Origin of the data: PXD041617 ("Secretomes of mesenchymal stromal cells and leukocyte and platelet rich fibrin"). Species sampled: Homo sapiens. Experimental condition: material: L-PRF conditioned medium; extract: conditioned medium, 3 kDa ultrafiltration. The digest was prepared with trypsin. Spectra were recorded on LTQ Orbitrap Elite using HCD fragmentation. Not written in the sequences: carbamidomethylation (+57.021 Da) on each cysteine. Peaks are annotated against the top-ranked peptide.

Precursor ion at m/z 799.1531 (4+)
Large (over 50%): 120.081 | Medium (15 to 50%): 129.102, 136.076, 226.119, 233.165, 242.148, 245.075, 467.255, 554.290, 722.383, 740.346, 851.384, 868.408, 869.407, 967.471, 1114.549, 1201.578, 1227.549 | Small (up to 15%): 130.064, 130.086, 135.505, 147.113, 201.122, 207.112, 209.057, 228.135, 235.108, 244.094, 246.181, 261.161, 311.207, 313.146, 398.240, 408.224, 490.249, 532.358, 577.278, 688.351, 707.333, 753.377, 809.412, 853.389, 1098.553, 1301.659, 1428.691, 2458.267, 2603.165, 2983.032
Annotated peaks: 147.113: y1; 246.181: y2; 490.249: y4; 577.278: y5; 740.346: y6; 868.408: y7; 967.471: y8; 1114.549: y9; 1201.578: y10; 1428.691: y12; 261.161: b2; 408.224: b3; 722.383: b6; 1227.549: b11; 129.102: y1-H2O; 130.086: y1-NH3; 851.384: y7-NH3; 233.165: a2; 201.122: internal-TV; 207.112: internal-SF-CO; 226.119: internal-PAG; 228.135: internal-QV; 235.108: internal-SF; 242.148: internal-IQ; 245.075: internal-DE; 398.240: internal-GIQV; 120.081: imm F; 136.076: imm Y
Call: FIFNTVGGFDEISPAGIQVSFVQYSDEVK [secure]
Chemical formula: C148H217N33O46; Monoisotopic mass: 3192.5655 Da; Precursor mass error: +5.6 ppm; Protein: Collagen alpha-1(XII) chain (COL12A1, Q99715); Order not shown by the fragments: F1-I2, N4-V6, G7-E11, I12-I17, Q18-V19, D26-E27